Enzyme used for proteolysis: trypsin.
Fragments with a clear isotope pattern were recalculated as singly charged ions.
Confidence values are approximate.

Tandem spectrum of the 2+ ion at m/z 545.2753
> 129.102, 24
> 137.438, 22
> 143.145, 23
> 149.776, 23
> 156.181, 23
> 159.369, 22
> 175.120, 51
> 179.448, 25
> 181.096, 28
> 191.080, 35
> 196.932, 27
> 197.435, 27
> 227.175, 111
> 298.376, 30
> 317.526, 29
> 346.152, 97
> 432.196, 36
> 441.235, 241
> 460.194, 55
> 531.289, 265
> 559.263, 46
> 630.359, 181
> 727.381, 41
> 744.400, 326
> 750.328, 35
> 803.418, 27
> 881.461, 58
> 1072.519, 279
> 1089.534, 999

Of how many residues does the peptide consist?
A total of 9 residues.

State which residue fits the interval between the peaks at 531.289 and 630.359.
They sit 99.070 apart, and that matches valine (V) (residue mass 99.068).

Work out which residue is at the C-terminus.
Arginine, symbol R.

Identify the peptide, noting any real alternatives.
(pyro)-QPHNVENIR
Confidence: 0.99

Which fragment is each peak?
175.12  y1
181.10  a2
191.08  b2-H2O
346.15  b3
441.24  y7 2+
460.19  b4
531.29  y4
559.26  b5
630.36  y5
727.38  y6-NH3
744.40  y6
881.46  y7

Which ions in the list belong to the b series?
b3, b4 and b5.

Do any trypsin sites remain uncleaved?
No site was missed.